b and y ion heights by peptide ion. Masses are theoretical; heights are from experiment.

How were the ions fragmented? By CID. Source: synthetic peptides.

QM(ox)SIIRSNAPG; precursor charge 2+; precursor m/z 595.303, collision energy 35
• 173.092 : 383 [y2]
• 244.129 : 106 [y3]
• 276.101 : 81 [b2]
• 301.156 : 4 [y6++]
• 358.172 : 33 [y4]
• 363.133 : 16 [b3]
• 373.205 : 5 [b6++]
• 414.240 : 16 [y8++]
• 416.721 : 8 [b7++]
• 445.204 : 46 [y5]
• 473.742 : 25 [b8++]
• 476.217 : 70 [b4]
• 509.261 : 493 [b9++]
• 531.274 : 27 [y10++]
• 557.787 : 256 [b10++]
• 589.301 : 2 [b5]
• 601.305 : 339 [y6]
• 714.389 : 405 [y7]
• 745.403 : 58 [b6]
• 827.473 : 49 [y8]
• 832.435 : 27 [b7]
• 914.505 : 270 [y9]
• 946.477 : 97 [b8]
• 1017.515 : 999 [b9]
• 1061.541 : 5 [y10]
• 1114.567 : 1 [b10]

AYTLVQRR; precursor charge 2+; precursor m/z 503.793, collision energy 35
• 175.119 : 637 [y1]
• 235.108 : 400 [b2]
• 279.677 : 77 [y4++]
• 331.220 : 78 [y2]
• 336.155 : 873 [b3]
• 336.219 : 873 [y5++]
• 386.743 : 687 [y6++]
• 449.239 : 169 [b4]
• 459.279 : 400 [y3]
• 468.275 : 243 [y7++]
• 548.308 : 103 [b5]
• 558.347 : 245 [y4]
• 671.431 : 126 [y5]
• 676.366 : 37 [b6]
• 772.479 : 146 [y6]
• 832.468 : 999 [b7]
• 935.542 : 2 [y7]

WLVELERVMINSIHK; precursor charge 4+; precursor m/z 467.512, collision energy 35
• 147.113 : 14 [y1]
• 162.101 : 1 [y4+++]
• 199.132 : 13 [y3++]
• 200.115 : 31 [y5+++]
• 242.648 : 28 [y4++]
• 281.490 : 12 [y7+++]
• 284.172 : 58 [y2]
• 300.171 : 178 [b2]
• 356.211 : 22 [y6++]
• 366.546 : 60 [y9+++]
• 397.256 : 55 [y3]
• 399.239 : 22 [b3]
• 409.561 : 56 [y10+++]
• 447.255 : 188 [y11+++]
• 471.265 : 13 [y8++]
• 484.288 : 200 [y4]
• 490.270 : 119 [y12+++]
• 513.293 : 33 [b8++]
• 523.292 : 999 [y13+++]
• 528.282 : 22 [b4]
• 549.316 : 42 [y9++]
• 574.312 : 75 [b14+++]
• 578.813 : 78 [b9++]
• 598.331 : 106 [y5]
• 613.837 : 65 [y10++]
• 635.355 : 26 [b10++]
• 641.366 : 7 [b5]
• 670.379 : 195 [y11++]
• 692.376 : 11 [b11++]
• 711.415 : 44 [y6]
• 734.901 : 238 [y12++]
• 735.892 : 108 [b12++]
• 770.408 : 5 [b6]
• 784.435 : 19 [y13++]
• 842.455 : 7 [y7]
• 926.509 : 1 [b7]
• 941.524 : 3 [y8]
• 1025.578 : 4 [b8]
• 1156.618 : 3 [b9]

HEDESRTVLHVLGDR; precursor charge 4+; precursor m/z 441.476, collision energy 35
• 174.087 : 1 [y3++]
• 175.119 : 86 [y1]
• 230.629 : 5 [y4++]
• 232.798 : 1 [y6+++]
• 252.109 : 1 [b6+++]
• 256.093 : 1 [b4++]
• 267.109 : 45 [b2]
• 280.164 : 65 [y5++]
• 285.791 : 4 [b7+++]
• 290.146 : 7 [y2]
• 303.515 : 3 [y8+++]
• 318.814 : 2 [b8+++]
• 337.198 : 4 [y9+++]
• 347.167 : 408 [y3]
• 348.693 : 107 [y6++]
• 382.136 : 75 [b3]
• 389.232 : 8 [y10+++]
• 402.195 : 800 [b10+++]
• 405.235 : 14 [y7++]
• 418.242 : 999 [y11+++]
• 428.183 : 25 [b7++]
• 435.218 : 65 [b11+++]
• 454.769 : 5 [y8++]
• 460.251 : 743 [y4]
• 461.256 : 352 [y12+++]
• 472.913 : 81 [b12+++]
• 477.717 : 80 [b8++]
• 491.920 : 12 [b13+++]
• 499.599 : 109 [y13+++]
• 505.293 : 17 [y9++]
• 511.178 : 243 [b4]
• 530.262 : 169 [b14+++]
• 534.259 : 763 [b9++]
• 542.613 : 221 [y14+++]
• 559.320 : 260 [y5]
• 598.210 : 5 [b5]
• 602.789 : 616 [b10++]
• 626.860 : 2 [y11++]
• 652.323 : 31 [b11++]
• 691.381 : 1 [y12++]
• 696.379 : 11 [y6]
• 708.865 : 1 [b12++]
• 737.376 : 2 [b13++]
• 754.311 : 3 [b6]
• 794.889 : 3 [b14++]
• 809.463 : 2 [y7]
• 855.359 : 1 [b7]
• 954.428 : 5 [b8]
• 1067.512 : 43 [b9]

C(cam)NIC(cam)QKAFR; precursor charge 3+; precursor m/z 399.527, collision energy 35
• 175.119 : 88 [y1]
• 197.116 : 13 [y3++]
• 261.163 : 68 [y4++]
• 275.081 : 104 [b2]
• 322.187 : 99 [y2]
• 325.193 : 66 [y5++]
• 388.165 : 278 [b3]
• 393.224 : 999 [y3]
• 405.208 : 134 [y6++]
• 461.750 : 590 [y7++]
• 518.771 : 167 [y8++]
• 521.319 : 68 [y4]
• 548.196 : 287 [b4]
• 649.378 : 13 [y5]
• 676.254 : 4 [b5]
• 804.349 : 5 [b6]
• 809.409 : 2 [y6]

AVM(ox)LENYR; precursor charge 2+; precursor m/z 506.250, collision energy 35
• 171.113 : 54 [b2]
• 175.119 : 18 [y1]
• 318.148 : 191 [b3]
• 338.182 : 54 [y2]
• 421.197 : 999 [y6++]
• 431.232 : 75 [b4]
• 452.225 : 126 [y3]
• 470.731 : 41 [y7++]
• 560.275 : 74 [b5]
• 581.268 : 225 [y4]
• 674.318 : 29 [b6]
• 694.352 : 377 [y5]
• 837.381 : 20 [b7]
• 841.387 : 350 [y6]